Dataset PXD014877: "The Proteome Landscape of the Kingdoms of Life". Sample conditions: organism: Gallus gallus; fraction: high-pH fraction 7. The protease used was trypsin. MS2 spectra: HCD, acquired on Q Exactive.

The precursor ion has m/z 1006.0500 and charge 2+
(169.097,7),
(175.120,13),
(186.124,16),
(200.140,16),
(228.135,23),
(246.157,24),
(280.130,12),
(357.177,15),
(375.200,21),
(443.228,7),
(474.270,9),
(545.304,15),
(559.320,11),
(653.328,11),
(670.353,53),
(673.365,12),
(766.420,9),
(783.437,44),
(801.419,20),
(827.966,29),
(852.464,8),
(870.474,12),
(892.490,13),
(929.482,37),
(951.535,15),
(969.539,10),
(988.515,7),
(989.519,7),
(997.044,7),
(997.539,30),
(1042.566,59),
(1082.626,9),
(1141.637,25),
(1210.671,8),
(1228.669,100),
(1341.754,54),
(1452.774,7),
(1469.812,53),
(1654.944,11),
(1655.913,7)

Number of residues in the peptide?
17 amino acid residues.

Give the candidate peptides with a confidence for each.
NLEK[+57.0215]QISVLQQQAVEAR
Chance of being right: 0.90

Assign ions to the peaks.
| m/z | ion |
|---|---|
| 175.120 | y_1 |
| 246.157 | y_2 |
| 375.200 | y_3 |
| 474.270 | y_4 |
| 545.304 | y_5 |
| 673.365 | y_6 |
| 801.419 | y_7 |
| 929.482 | y_8 |
| 1042.566 | y_9 |
| 1141.637 | y_10 |
| 1228.669 | y_11 |
| 1341.754 | y_12 |
| 1469.812 | y_13 |
| 827.966 | y_14²⁺ |
| 892.490 | y_15²⁺ |
| 228.135 | b_2 |
| 357.177 | b_3 |
| 670.353 | b_5 |
| 783.437 | b_6 |
| 870.474 | b_7 |
| 969.539 | b_8 |
| 1082.626 | b_9 |
| 1452.774 | y_13-NH3 |
| 653.328 | b_5-NH3 |
| 852.464 | b_7-H2O |
| 951.535 | b_8-H2O |
| 200.140 | a_2 |
| 997.044 | precursor-H2O²⁺ |
| 997.539 | precursor-NH3²⁺ |
| 443.228 | internal EK[+57.0215]Q |

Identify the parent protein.
Myosin-9 (MYH9, P14105, Gallus gallus), residues 1354 to 1370.

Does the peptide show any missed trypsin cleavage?
No, none.